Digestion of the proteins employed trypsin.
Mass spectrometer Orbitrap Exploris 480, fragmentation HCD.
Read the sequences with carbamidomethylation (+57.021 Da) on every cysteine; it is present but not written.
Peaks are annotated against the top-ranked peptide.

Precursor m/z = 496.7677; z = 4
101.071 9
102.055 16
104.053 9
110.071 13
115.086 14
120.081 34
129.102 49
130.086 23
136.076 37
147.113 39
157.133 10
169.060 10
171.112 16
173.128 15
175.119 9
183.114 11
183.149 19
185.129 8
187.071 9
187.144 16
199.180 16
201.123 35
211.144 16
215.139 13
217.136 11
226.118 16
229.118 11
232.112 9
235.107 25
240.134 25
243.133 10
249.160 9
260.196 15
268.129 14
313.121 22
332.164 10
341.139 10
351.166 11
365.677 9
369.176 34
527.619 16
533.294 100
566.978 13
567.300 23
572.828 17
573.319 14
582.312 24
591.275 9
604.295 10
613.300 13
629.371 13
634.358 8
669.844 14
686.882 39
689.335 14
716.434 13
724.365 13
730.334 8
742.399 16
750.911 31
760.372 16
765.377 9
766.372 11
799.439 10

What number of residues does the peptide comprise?
The peptide is 17 residues long.

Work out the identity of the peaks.
* 147.113 = y1 +K
* 260.196 = y2 +I
* 187.144 = y3^2 +L
* 572.828 = y9^2
* 629.371 = y10^2 +I
* 686.882 = y11^2 +D
* 750.911 = y12^2 +Q
* 799.439 = y13^2 +P
* 533.294 = y13^3
* 566.978 = y14^3 +T
* 187.071 = b2 +EG
* 129.102 = y1-18
* 130.086 = y1-17
* 742.399 = y12-17^2
* 169.060 = b2-18
* 268.129 = b3-18
* 369.176 = b4-18
* 102.055 = a1
* 173.128 = int. VT-28
* 183.114 = int. VT-18
* 201.123 = int. VT
* 215.139 = int. TL
* 226.118 = int. PQ
* 229.118 = int. DI
* 101.071 = immonium Q
* 110.071 = immonium H
* 136.076 = immonium Y

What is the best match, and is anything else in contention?
EGVTPQDIVDRYHTLIK
Est. probability: 0.99
Alternative assignments: none in contention